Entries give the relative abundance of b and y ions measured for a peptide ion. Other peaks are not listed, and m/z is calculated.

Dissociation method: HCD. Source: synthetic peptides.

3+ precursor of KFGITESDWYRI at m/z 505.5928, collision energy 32
- mz=132.102 int=0.070 "y1"
- mz=276.171 int=0.060 "b2"
- mz=288.203 int=0.210 "y2"
- mz=319.176 int=0.090 "y4(2+)"
- mz=333.192 int=0.060 "b3"
- mz=376.690 int=0.010 "y5(2+)"
- mz=446.276 int=0.290 "b4"
- mz=451.266 int=1.000 "y3"
- mz=547.324 int=0.160 "b5"
- mz=637.346 int=0.640 "y4"
- mz=676.366 int=0.150 "b6"
- mz=692.338 int=0.020 "b11(2+)"
- mz=752.373 int=0.230 "y5"
- mz=763.398 int=0.030 "b7"
- mz=839.405 int=0.220 "y6"
- mz=878.425 int=0.140 "b8"
- mz=968.447 int=0.030 "y7"

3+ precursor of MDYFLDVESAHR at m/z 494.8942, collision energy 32
- mz=156.593 int=0.030 "y2(2+)"
- mz=175.119 int=0.330 "y1"
- mz=192.111 int=0.020 "y3(2+)"
- mz=235.627 int=0.070 "y4(2+)"
- mz=247.075 int=0.530 "b2"
- mz=300.148 int=0.040 "y5(2+)"
- mz=312.178 int=0.140 "y2"
- mz=349.683 int=0.110 "y6(2+)"
- mz=383.215 int=0.200 "y3"
- mz=407.196 int=0.110 "y7(2+)"
- mz=410.138 int=0.230 "b3"
- mz=463.738 int=0.230 "y8(2+)"
- mz=470.247 int=0.900 "y4"
- mz=537.272 int=0.150 "y9(2+)"
- mz=557.206 int=0.070 "b4"
- mz=599.290 int=0.880 "y5"
- mz=618.804 int=0.060 "y10(2+)"
- mz=670.291 int=0.020 "b5"
- mz=676.318 int=0.050 "y11(2+)"
- mz=698.358 int=0.530 "y6"
- mz=785.317 int=0.050 "b6"
- mz=813.385 int=1.000 "y7"
- mz=926.469 int=0.590 "y8"
- mz=1073.537 int=0.160 "y9"

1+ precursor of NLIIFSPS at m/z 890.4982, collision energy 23
- mz=203.103 int=0.220 "y2"
- mz=228.134 int=0.150 "b2"
- mz=290.135 int=0.130 "y3"
- mz=341.218 int=0.880 "b3"
- mz=437.203 int=0.060 "y4"
- mz=454.302 int=0.640 "b4"
- mz=550.287 int=0.190 "y5"
- mz=601.371 int=0.470 "b5"
- mz=663.371 int=0.060 "y6"
- mz=688.403 int=1.000 "b6"

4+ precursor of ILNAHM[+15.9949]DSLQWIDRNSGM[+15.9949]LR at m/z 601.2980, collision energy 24
- mz=175.119 int=0.026 "y1"
- mz=227.175 int=0.182 "b2"
- mz=341.218 int=0.026 "b3"
- mz=421.880 int=0.013 "y10(3+)"
- mz=425.222 int=0.013 "y7(2+)"
- mz=449.708 int=0.039 "b8(2+)"
- mz=464.566 int=0.039 "y11(3+)"
- mz=482.735 int=0.065 "y8(2+)"
- mz=492.260 int=0.065 "y4"
- mz=506.250 int=0.026 "b9(2+)"
- mz=539.277 int=0.260 "y9(2+)"
- mz=570.279 int=0.091 "b10(2+)"
- mz=632.317 int=0.506 "y10(2+)"
- mz=663.319 int=0.039 "b11(2+)"
- mz=664.312 int=0.104 "y16(3+)"
- mz=687.991 int=0.065 "y17(3+)"
- mz=696.350 int=0.299 "b6"
- mz=705.663 int=0.026 "b18(3+)"
- mz=719.861 int=0.026 "b12(2+)"
- mz=726.006 int=1.000 "y18(3+)"
- mz=752.888 int=0.104 "y12(2+)"
- mz=763.700 int=0.493 "y19(3+)"
- mz=796.404 int=0.026 "y13(2+)"
- mz=853.918 int=0.052 "y14(2+)"
- mz=898.409 int=0.065 "b8"
- mz=927.435 int=0.052 "y15(2+)"
- mz=1011.493 int=0.039 "b9"
- mz=1139.551 int=0.039 "b10"

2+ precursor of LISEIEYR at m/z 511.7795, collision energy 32
- mz=175.119 int=0.050 "y1"
- mz=227.175 int=0.130 "b2"
- mz=314.207 int=0.020 "b3"
- mz=338.182 int=0.070 "y2"
- mz=467.225 int=0.060 "y3"
- mz=580.309 int=0.150 "y4"
- mz=709.352 int=0.070 "y5"
- mz=796.384 int=1.000 "y6"
- mz=909.468 int=0.070 "y7"

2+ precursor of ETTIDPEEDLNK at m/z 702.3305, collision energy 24
- mz=147.113 int=0.030 "y1"
- mz=231.098 int=0.080 "b2"
- mz=261.156 int=0.050 "y2"
- mz=332.145 int=0.100 "b3"
- mz=374.240 int=0.030 "y3"
- mz=422.706 int=0.070 "y7(2+)"
- mz=445.229 int=0.050 "b4"
- mz=480.219 int=0.050 "y8(2+)"
- mz=489.267 int=0.030 "y4"
- mz=536.761 int=0.020 "y9(2+)"
- mz=560.256 int=0.090 "b5"
- mz=587.285 int=0.060 "y10(2+)"
- mz=618.309 int=0.030 "y5"
- mz=637.809 int=0.020 "y11(2+)"
- mz=747.352 int=0.020 "y6"
- mz=844.405 int=1.000 "y7"
- mz=959.432 int=0.830 "y8"
- mz=1072.516 int=0.180 "y9"
- mz=1173.563 int=0.170 "y10"

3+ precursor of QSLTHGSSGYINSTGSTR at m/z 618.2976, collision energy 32
- mz=175.119 int=0.070 "y1"
- mz=216.098 int=0.030 "b2"
- mz=261.138 int=0.020 "y5(2+)"
- mz=276.167 int=0.020 "y2"
- mz=361.675 int=0.020 "y7(2+)"
- mz=363.199 int=0.040 "y3"
- mz=420.220 int=0.330 "y4"
- mz=428.201 int=0.020 "b9(2+)"
- mz=509.733 int=0.040 "b10(2+)"
- mz=521.268 int=0.330 "y5"
- mz=567.289 int=0.010 "b5"
- mz=608.300 int=0.550 "y6"
- mz=615.291 int=0.010 "y12(2+)"
- mz=624.310 int=0.020 "b6"
- mz=712.332 int=0.040 "y14(2+)"
- mz=722.343 int=1.000 "y7"
- mz=798.374 int=0.010 "b8"
- mz=819.398 int=0.060 "y16(2+)"
- mz=835.427 int=0.140 "y8"
- mz=855.396 int=0.160 "b9"
- mz=862.914 int=0.020 "y17(2+)"
- mz=998.490 int=0.020 "y9"
- mz=1018.459 int=0.340 "b10"
- mz=1055.512 int=0.030 "y10"
- mz=1131.543 int=0.060 "b11"
- mz=1286.597 int=0.020 "y13"

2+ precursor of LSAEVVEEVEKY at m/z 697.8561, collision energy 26
- mz=182.081 int=0.150 "y1"
- mz=201.123 int=0.340 "b2"
- mz=272.160 int=0.060 "b3"
- mz=310.176 int=0.290 "y2"
- mz=401.203 int=0.320 "b4"
- mz=439.219 int=0.170 "y3"
- mz=500.271 int=0.310 "b5"
- mz=538.287 int=0.120 "y4"
- mz=597.798 int=0.050 "y10(2+)"
- mz=599.340 int=0.130 "b6"
- mz=607.319 int=0.030 "b11(2+)"
- mz=667.330 int=0.150 "y5"
- mz=728.383 int=0.080 "b7"
- mz=796.372 int=0.500 "y6"
- mz=857.425 int=0.110 "b8"
- mz=895.441 int=1.000 "y7"
- mz=956.494 int=0.090 "b9"
- mz=994.509 int=0.660 "y8"
- mz=1085.536 int=0.110 "b10"
- mz=1123.552 int=0.360 "y9"
- mz=1194.589 int=0.560 "y10"
- mz=1213.631 int=0.050 "b11"
- mz=1281.621 int=0.380 "y11"

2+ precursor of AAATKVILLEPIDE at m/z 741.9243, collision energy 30
- mz=143.081 int=0.170 "b2"
- mz=148.060 int=0.050 "y1"
- mz=214.119 int=0.250 "b3"
- mz=263.087 int=0.370 "y2"
- mz=315.166 int=0.050 "b4"
- mz=376.171 int=0.090 "y3"
- mz=441.295 int=0.030 "b9(2+)"
- mz=443.261 int=0.020 "b5"
- mz=473.224 int=1.000 "y4"
- mz=505.816 int=0.040 "b10(2+)"
- mz=542.330 int=0.160 "b6"
- mz=554.342 int=0.070 "b11(2+)"
- mz=602.267 int=0.170 "y5"
- mz=610.884 int=0.040 "b12(2+)"
- mz=635.369 int=0.080 "y11(2+)"
- mz=655.414 int=0.300 "b7"
- mz=668.398 int=0.060 "b13(2+)"
- mz=670.887 int=0.200 "y12(2+)"
- mz=768.498 int=0.290 "b8"
- mz=828.435 int=0.030 "y7"
- mz=881.582 int=0.290 "b9"
- mz=941.519 int=0.100 "y8"
- mz=1010.624 int=0.500 "b10"
- mz=1040.587 int=0.030 "y9"
- mz=1107.677 int=0.080 "b11"
- mz=1168.682 int=0.260 "y10"
- mz=1220.761 int=0.050 "b12"
- mz=1269.730 int=0.180 "y11"
- mz=1340.767 int=0.110 "y12"